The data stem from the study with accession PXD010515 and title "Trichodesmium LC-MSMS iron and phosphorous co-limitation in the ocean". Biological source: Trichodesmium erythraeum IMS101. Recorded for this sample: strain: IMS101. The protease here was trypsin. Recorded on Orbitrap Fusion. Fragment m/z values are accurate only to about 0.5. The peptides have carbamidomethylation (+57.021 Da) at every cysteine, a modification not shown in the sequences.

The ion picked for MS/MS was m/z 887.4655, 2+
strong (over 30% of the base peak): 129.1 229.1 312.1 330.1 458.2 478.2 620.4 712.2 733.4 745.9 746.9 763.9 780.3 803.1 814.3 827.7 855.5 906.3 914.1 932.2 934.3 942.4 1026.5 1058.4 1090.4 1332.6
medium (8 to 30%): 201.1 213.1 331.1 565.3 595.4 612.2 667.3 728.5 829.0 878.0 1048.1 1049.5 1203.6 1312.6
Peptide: IDTIGAIKDNLTDEQK, 90%
PTMs: none
Molecular formula: C75H128N20O29
Calculated mass: 1772.9156 Da
Mass error: +0.5 ppm
Matched intensity: 23%
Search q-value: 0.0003
Precursor neutral mass: 1772.916 Da
Matched peaks:
- 129.1: y1-H2O
- 201.1: a2
- 229.1: b2
- 312.1: b3-H2O
- 330.1: b3
- 620.4: y5
- 733.4: y6
- 1090.4: y9
- 1203.6: y10